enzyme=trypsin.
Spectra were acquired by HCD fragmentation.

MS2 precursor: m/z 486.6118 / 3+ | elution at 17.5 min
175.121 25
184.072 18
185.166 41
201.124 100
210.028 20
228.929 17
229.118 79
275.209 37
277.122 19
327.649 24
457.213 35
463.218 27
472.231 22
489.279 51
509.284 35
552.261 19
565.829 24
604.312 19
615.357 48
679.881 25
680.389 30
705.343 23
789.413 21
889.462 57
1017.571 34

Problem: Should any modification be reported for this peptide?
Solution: No, there is none to report.

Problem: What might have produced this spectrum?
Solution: VEVIKEEENIKK, confident

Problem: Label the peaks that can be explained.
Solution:
201.12: a2
229.12: b2
275.21: y2
509.28: y8^2+
565.83: y9^2+
615.36: y10^2+
679.88: y11^2+
680.39: b6-H2O
889.46: y7
1017.57: y8

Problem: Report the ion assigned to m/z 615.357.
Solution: mz=615.357; ion=y10^2+; description=the last 10 residues (VIKEEENIKK), charge 2+

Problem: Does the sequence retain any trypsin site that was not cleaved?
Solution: Yes, 2: after K5 and K11.

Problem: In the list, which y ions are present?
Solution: y2, y7, y8, y9, y10 and y11.

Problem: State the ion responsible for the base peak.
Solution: The signal at m/z 201.124 is annotated a2: the first 2 residues (VE), charge 1+, minus CO.